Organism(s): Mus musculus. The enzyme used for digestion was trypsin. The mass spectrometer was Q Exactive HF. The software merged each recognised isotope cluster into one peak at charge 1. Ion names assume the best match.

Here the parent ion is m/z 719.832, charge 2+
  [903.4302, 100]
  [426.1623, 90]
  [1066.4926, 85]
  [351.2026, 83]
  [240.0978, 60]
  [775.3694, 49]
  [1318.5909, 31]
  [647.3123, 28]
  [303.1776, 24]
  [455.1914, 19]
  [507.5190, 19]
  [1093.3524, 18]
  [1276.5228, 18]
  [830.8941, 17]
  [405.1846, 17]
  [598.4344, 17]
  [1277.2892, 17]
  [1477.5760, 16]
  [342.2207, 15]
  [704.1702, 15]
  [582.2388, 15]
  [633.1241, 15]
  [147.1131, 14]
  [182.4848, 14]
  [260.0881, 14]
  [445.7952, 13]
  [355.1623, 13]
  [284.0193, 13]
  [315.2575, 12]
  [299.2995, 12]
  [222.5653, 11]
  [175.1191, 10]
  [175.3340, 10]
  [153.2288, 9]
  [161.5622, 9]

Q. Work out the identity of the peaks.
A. 175.12 is y1; 260.09 is b3; 303.18 is y2; 355.16 is b4-H2O; 647.31 is y5; 775.37 is y6; 903.43 is y7; 1066.49 is y8

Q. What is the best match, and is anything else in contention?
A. DGSLYQQQSEQR (99%)

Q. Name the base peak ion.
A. That peak, m/z 903.4302, is y7: the last 7 residues (QQQSEQR), charge 1+.

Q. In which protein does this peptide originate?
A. Mitogen-activated protein kinase kinase kinase kinase 3 (Map4k3, Q99JP0), residues 505 to 516.